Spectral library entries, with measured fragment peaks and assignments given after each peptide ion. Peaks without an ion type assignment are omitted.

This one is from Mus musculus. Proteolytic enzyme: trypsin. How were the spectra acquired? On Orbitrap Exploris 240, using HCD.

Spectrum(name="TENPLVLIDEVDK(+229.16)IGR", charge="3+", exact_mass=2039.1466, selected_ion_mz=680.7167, mass_to_charge=[175.116, 183.146, 185.162, 203.099, 211.141, 212.100, 213.156, 230.166, 231.094, 310.208, 325.182, 345.135, 345.219, 351.740, 423.290, 458.786, 514.300, 523.306, 580.818, 637.359, 685.443, 693.899, 702.470, 743.433, 799.974, 817.496, 848.499, 916.562, 1045.603, 1143.600, 1160.627, 1256.687, 1273.709, 1386.792, 1485.859], relInt=[18, 60, 15, 88, 74, 15, 20, 27, 78, 41, 25, 16, 9, 55, 11, 11, 8, 57, 30, 50, 10, 100, 38, 72, 24, 13, 35, 14, 26, 12, 50, 9, 39, 40, 20], assignment=["y1", "int(PL-CO)", "int(LV-CO)", "a2", "int(PL)", "int(NP)", "int(LV)", "cleaved tag", "b2", "int(PLV)", "int(NPL)", "b3", "y3", "y4 2+", "int(PLVL)", "y6 2+", "y7-H2O 2+", "y7 2+", "y8 2+", "y9 2+", "y4-NH3", "y10 2+", "y4", "y11 2+", "y12 2+", "y5", "y13 2+", "y6", "y7", "y8-NH3", "y8", "y9-NH3", "y9", "y10", "y11"])
Confidence: 99%

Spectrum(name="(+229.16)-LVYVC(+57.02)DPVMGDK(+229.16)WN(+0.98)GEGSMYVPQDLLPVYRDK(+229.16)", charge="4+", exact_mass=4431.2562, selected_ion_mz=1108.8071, mass_to_charge=[136.074, 169.131, 197.125, 226.115, 230.167, 263.135, 276.060, 315.254, 341.140, 343.249, 376.270, 414.322, 442.316, 454.223, 503.790, 560.330, 577.382, 605.376, 616.871, 659.359, 676.448, 704.442, 786.938, 793.428, 836.476, 857.467, 864.468, 918.478, 979.495, 983.518, 985.505, 989.544, 1006.572, 1011.516, 1012.018, 1069.029, 1119.655, 1148.577, 1149.078, 1175.608, 1232.736, 1347.763, 1348.765, 1430.670, 1478.707, 1555.851, 1572.868, 1671.943, 1672.943], relInt=[23, 9, 6, 6, 82, 9, 7, 18, 25, 52, 27, 7, 57, 15, 19, 7, 7, 54, 42, 12, 9, 37, 51, 6, 10, 7, 11, 14, 100, 6, 6, 17, 51, 6, 10, 26, 18, 10, 16, 12, 20, 8, 8, 5, 14, 9, 70, 6, 8], assignment=["imm. Y", "int(PV-CO)", "int(PV)", "int(PQ)", "cleaved tag", "int(VY)", "int(C(+57.02)D)", "a1", "int(PQD)", "b1", "y1", "a2", "b2", "int(PQDL)", "y6 2+", "y7 2+", "a3", "b3", "y8 2+", "int(DK(+229.16)W)", "a4", "b4", "y11 2+", "y4-NH3", "y12 2+", "int(PVMGDK(+229.16))", "b5", "b12 2+", "b6", "y14 2+", "y21 3+", "y6-NH3", "y6", "b13 2+", "b13 2+ isotope", "b14 2+", "y7", "y18 2+", "y18 2+ isotope", "b8", "y8", "y9", "y9 isotope", "b21 2+", "b11", "y11-NH3", "y11", "y12", "y12 isotope"])
Confidence: 98%